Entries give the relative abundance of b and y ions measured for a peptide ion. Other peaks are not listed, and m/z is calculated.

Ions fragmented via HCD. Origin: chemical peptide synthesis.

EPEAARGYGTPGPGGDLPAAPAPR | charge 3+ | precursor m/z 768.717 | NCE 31
175.119 [3] y1
227.103 [3] b2
256.153 [1] y5++
272.172 [4] y2
340.198 [11] y7++
343.209 [1] y3
440.262 [23] y4
511.299 [12] y5
559.801 [15] y12++
582.336 [11] y6
588.312 [2] y13++
636.838 [24] y14++
654.321 [1] b6
679.389 [100] y7
792.473 [19] y8
874.405 [2] b8
907.500 [6] y9
931.427 [3] b9
939.484 [1] y20++
964.521 [8] y10
975.003 [2] y21++
1021.543 [12] y11
1032.474 [17] b10
1039.524 [2] y22++
1118.595 [9] y12
1175.617 [9] y13
1186.549 [8] b12
1272.670 [4] y14
1512.671 [3] b16
1625.755 [1] b17

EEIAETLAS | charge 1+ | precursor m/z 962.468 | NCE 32
177.087 [4] y2
259.092 [100] b2
372.177 [67] b3
443.214 [47] b4
572.256 [17] b5
673.304 [26] b6
786.388 [5] b7
857.425 [6] b8

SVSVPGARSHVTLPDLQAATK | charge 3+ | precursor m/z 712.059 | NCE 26
187.108 [15] b2
248.160 [1] y2
274.140 [12] b3
373.208 [3] b4
422.232 [4] y8++
489.759 [4] b10++
539.294 [6] b11++
589.817 [5] b12++
631.377 [3] y6
646.359 [6] b13++
647.362 [2] y12++
832.958 [3] y16++
843.457 [21] y8
872.971 [4] b17++
881.484 [100] y17++
931.018 [4] y18++
956.541 [3] y9
974.534 [34] y19++
978.512 [2] b10
1057.589 [7] y10
1291.712 [1] b13

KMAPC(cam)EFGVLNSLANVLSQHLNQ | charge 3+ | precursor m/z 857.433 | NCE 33
147.076 [51] y1
260.143 [7] b2
261.119 [32] y2
331.180 [59] b3
374.203 [6] y3
420.222 [2] y7++
432.691 [1] b7++
461.202 [9] b8++
510.736 [16] b9++
511.262 [75] y4
562.296 [2] y10++
567.278 [14] b10++
588.263 [9] b5
624.299 [16] b11++
639.321 [17] y5
667.815 [67] b12++
717.306 [19] b6
724.357 [9] b13++
726.353 [89] y6
759.876 [15] b14++
816.897 [8] b15++
839.437 [100] y7
864.374 [15] b7
866.431 [23] b16++
921.396 [24] b8
938.505 [18] y8
1020.464 [65] b9
1052.548 [34] y9
1099.048 [3] b20++
1123.585 [35] y10
1133.548 [29] b10
1155.590 [2] b21++
1156.079 [3] y21++
1212.612 [4] b22++
1236.670 [3] y11
1247.591 [6] b11
1334.623 [4] b12

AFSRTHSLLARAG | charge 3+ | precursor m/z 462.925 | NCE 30
147.076 [3] y2
219.113 [7] b2
350.680 [23] b6++
374.215 [29] y4
394.196 [39] b7++
450.738 [6] b8++
462.246 [16] b4
463.264 [81] y9++
487.299 [68] y5
541.315 [5] y10++
563.294 [7] b5
584.831 [100] y11++
600.383 [32] y6
658.365 [42] y12++
687.415 [37] y7
700.353 [16] b6
787.385 [4] b7
925.521 [2] y9

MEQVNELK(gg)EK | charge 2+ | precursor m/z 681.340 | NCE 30
147.113 [8] y1
261.090 [38] b2
276.155 [12] y2
389.149 [62] b3
437.735 [3] y6++
487.269 [2] y7++
488.217 [10] b4
518.293 [36] y3
551.299 [9] y8++
602.260 [2] b5
615.820 [4] y9++
631.377 [31] y4
731.303 [5] b6
760.420 [24] y5
844.387 [2] b7
874.463 [100] y6
973.531 [60] y7
1086.525 [1] b8
1101.590 [30] y8
1230.632 [8] y9

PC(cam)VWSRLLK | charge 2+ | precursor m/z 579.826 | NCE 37
147.113 [19] y1
258.091 [100] b2
260.197 [7] y2
357.159 [19] b3
373.281 [3] y3
393.689 [22] b6++
401.750 [1] y6++
450.231 [9] b7++
451.285 [2] y7++
506.773 [2] b8++
529.382 [6] y4
531.300 [10] y8++
543.238 [1] b4
616.414 [28] y5
630.270 [1] b5
802.493 [80] y6
899.456 [7] b7
901.562 [77] y7
1012.540 [5] b8
1061.592 [67] y8

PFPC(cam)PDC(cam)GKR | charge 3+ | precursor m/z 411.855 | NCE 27
175.119 [7] y1
245.128 [19] b2
260.637 [8] y4++
360.235 [4] y3
366.677 [16] y6++
446.692 [25] y7++
495.218 [86] y8++
502.212 [3] b4
520.266 [19] y4
568.752 [17] y9++
635.293 [6] y5
732.346 [100] y6
892.376 [14] y7

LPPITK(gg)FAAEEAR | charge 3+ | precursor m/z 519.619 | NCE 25
175.119 [2] y1
211.144 [20] b2
246.156 [4] y2
288.143 [1] y5++
308.197 [1] b3
323.661 [1] y6++
375.199 [4] y3
421.281 [2] b4
456.271 [1] b7++
491.790 [1] b8++
504.241 [11] y4
518.265 [2] y8++
522.329 [2] b5
568.788 [5] y9++
575.278 [25] y5
625.330 [2] y10++
646.315 [16] y6
673.857 [100] y11++
722.383 [14] y12++
764.466 [2] b6
793.384 [6] y7
911.535 [1] b7
1035.522 [2] y8
1136.569 [4] y9

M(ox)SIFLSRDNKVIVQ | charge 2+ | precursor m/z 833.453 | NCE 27
147.076 [39] y1
235.075 [30] b2
246.145 [50] y2
348.159 [44] b3
359.229 [16] y3
495.227 [15] b4
604.808 [23] b10++
654.342 [100] b11++
659.878 [6] y11++
710.884 [96] b12++
760.419 [86] b13++
966.471 [20] b8
1058.595 [8] y9
1080.514 [13] b9
1171.679 [6] y10
1208.609 [11] b10
1307.678 [29] b11
1318.748 [9] y11
1420.762 [28] b12